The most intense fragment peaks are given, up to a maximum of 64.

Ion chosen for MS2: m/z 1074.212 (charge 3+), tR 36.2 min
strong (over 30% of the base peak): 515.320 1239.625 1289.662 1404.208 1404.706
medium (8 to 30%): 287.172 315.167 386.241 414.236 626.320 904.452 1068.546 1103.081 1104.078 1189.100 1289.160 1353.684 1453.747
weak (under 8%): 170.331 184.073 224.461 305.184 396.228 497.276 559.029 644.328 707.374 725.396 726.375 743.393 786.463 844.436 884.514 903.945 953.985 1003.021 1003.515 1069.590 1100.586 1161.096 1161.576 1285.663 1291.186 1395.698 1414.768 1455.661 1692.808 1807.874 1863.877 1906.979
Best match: GSGLVTEVTGDSIVVDYDKGQTDVNGVPLGTK [90%]
Elemental formula: C138H226N36O52
Calculated mass: 3219.6147 Da
Intensity explained: 87%
Cleavages seen: 15 of 31
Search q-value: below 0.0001
Protein: DNA-directed RNA polymerase subunit beta (rpoB, A0A0D8FWV3)
Protein positions: 628-659
Taxon: Ferrimicrobium acidiphilum
Neutral mass: 3219.614 Da
Residues whose order the peaks leave open: G1-L4, T6-E7, G10-D11, S12-I13, D16-Y17, G20-Q21, T22-D23, V24-V27, P28-L29, G30-K32
Identified fragments: 184.073 is b3-H2O; 287.172 is y3-H2O; 305.184 is y3; 315.167 is b4; 386.241 is a5; 396.228 is b5-H2O; 414.236 is b5; 497.276 is b6-H2O; 515.320 is y5; 626.320 is b7-H2O; 644.328 is b7; 725.396 is b8-H2O; 743.393 is b8; 844.436 is b9; 884.514 is y9; 903.945 is y17 2+; 1003.021 is y19 2+; 1003.515 is y19 2+ isotope; 1068.546 is precursor-NH3 3+; 1100.586 is y11; 1103.081 is y21 2+; 1189.100 is y23 2+; 1239.625 is y24 2+; 1285.663 is y13; 1289.160 is y25 2+; 1289.662 is y25 2+ isotope; 1353.684 is b27 2+; 1395.698 is y27-NH3 2+; 1404.208 is y27 2+; 1404.706 is y27 2+ isotope; 1414.768 is b15; 1453.747 is y28 2+; 1692.808 is b17; 1807.874 is b18

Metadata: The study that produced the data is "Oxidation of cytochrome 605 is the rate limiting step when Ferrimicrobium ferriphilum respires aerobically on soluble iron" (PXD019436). organism=Ferrimicrobium acidiphilum DSM 19497. Sample details: strain: DSM 19497; material: cells. The peptides come from proteins digested with trypsin. Instrument: Orbitrap Fusion, HCD.